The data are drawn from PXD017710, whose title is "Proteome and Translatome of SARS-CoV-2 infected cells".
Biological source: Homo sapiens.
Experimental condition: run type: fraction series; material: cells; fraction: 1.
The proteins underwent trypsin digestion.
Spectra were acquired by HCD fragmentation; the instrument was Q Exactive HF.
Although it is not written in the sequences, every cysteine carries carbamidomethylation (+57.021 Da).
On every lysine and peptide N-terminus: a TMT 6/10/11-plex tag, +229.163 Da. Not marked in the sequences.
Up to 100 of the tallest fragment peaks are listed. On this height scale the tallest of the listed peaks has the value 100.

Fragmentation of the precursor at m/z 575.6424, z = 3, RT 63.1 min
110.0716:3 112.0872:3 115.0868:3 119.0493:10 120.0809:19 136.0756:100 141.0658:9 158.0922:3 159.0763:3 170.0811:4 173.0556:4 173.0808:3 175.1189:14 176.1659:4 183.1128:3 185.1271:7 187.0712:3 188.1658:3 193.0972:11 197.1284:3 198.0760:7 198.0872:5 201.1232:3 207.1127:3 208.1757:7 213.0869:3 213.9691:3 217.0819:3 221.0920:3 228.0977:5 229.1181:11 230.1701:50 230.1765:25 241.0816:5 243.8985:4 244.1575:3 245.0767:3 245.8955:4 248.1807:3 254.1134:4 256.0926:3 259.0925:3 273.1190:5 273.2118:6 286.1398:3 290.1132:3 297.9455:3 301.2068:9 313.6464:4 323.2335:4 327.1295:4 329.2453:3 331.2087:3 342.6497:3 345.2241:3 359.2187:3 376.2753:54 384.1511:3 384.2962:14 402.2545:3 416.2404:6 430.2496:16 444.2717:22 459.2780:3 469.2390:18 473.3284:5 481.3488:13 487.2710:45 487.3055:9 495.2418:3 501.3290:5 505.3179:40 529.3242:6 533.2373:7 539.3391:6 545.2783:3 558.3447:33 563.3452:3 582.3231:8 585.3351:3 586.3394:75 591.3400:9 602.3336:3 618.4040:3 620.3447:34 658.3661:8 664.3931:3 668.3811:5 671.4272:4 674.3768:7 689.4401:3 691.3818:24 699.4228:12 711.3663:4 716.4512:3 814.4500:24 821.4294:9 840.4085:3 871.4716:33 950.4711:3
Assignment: AEGVIDGYADEK
Match probability: 0.99
Modified residues: only the fixed ones
Chemical formula: C70[13C]8H123N15[15N]2O26
Precursor mass error: +1.1 ppm
Matched intensity: 61%
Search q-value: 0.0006
Source protein: A-kinase anchor protein 9 (AKAP9, Q99996)
Protein positions: 1920-1931
Protein's organism: Homo sapiens
Residues the ladder does not order: none
Fragment ions: 136.0756 imm(Y) | 159.0763 EG-CO internal | 173.0556 DG internal | 187.0712 EG internal | 193.0972 GY-CO internal | 201.1232 ID-CO internal | 217.0819 DE-CO internal | 221.0920 GY internal | 229.1181 ID internal | 230.1701 cleaved tag | 244.1575 y_2-H2O^2+ | 245.0767 DE internal | 273.2118 a_1 | 286.1398 EGV internal | 301.2068 b_1 | 376.2753 y_1 | 402.2545 a_2 | 430.2496 b_2 | 459.2780 a_3 | 487.2710 b_3 | 487.3055 y_2-H2O | 505.3179 y_2 | 558.3447 a_4 | 586.3394 b_4 | 602.3336 y_3-H2O | 620.3447 y_3 | 671.4272 a_5 | 691.3818 y_4 | 699.4228 b_5 | 814.4500 b_6 | 871.4716 b_7